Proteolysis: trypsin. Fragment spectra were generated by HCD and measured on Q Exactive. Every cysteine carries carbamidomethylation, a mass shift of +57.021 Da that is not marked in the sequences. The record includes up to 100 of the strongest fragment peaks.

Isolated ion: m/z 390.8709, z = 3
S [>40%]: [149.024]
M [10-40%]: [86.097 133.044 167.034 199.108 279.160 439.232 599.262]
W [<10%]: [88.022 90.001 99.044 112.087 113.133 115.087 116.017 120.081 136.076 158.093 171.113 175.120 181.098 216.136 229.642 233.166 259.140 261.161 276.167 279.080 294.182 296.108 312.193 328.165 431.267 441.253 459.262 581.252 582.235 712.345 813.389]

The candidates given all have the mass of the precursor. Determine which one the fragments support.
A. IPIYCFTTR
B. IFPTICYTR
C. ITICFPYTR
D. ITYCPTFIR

IFPTICYTR, candidate B.

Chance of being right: 0.99
Labelled peaks: {"86.097": "imm. L/I", "112.087": "imm. R-NH3", "120.081": "imm. F", "133.044": "imm. C(cam)", "136.076": "imm. Y", "158.093": "y1-NH3", "175.120": "y1", "233.166": "a2", "259.140": "y2-NH3", "261.161": "b2", "276.167": "y2", "294.182": "PTI-H2O internal", "312.193": "PTI internal", "431.267": "a4", "439.232": "y3", "441.253": "b4-H2O", "459.262": "b4", "581.252": "y4-H2O", "582.235": "y4-NH3", "599.262": "y4", "712.345": "y5", "813.389": "y6"}